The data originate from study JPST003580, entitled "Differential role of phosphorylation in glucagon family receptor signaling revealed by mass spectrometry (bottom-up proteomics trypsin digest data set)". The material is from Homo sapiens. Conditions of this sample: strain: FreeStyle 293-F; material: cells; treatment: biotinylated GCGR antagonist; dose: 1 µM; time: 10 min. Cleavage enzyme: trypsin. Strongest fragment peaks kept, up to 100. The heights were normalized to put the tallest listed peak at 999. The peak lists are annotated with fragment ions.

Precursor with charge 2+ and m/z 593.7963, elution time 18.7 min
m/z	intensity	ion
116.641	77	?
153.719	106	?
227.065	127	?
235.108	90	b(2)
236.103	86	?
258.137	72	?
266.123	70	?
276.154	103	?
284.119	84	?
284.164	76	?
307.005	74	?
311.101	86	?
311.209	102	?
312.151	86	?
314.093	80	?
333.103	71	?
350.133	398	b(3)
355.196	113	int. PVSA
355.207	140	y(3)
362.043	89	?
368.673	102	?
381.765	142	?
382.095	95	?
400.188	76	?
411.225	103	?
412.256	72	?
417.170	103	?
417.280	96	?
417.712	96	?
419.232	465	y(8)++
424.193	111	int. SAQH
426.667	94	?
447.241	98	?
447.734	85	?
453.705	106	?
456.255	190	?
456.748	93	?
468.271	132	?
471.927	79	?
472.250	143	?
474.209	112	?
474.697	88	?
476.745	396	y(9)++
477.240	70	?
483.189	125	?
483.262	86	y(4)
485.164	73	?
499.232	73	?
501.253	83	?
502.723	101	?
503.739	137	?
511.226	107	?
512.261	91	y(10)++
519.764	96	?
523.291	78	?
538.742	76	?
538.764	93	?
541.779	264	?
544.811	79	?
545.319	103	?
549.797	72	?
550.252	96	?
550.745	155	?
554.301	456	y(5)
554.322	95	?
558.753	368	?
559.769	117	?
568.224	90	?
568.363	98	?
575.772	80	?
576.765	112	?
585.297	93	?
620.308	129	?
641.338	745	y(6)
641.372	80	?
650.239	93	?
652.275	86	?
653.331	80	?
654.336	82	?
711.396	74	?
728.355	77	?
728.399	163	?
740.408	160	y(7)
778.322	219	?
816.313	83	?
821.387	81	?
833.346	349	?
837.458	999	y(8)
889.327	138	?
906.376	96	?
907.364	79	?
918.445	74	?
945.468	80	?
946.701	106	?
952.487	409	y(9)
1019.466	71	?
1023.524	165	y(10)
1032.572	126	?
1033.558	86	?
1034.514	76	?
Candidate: YADPVSAQHAK
Assignment confidence: 0.99
Modified residues: none
Chemical formula: C52H79N15O17
Calculated mass: 1185.5778 Da
Explained intensity: 35%
Backbone bonds with an ion: 8 of 10
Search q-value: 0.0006
Organism: Homo sapiens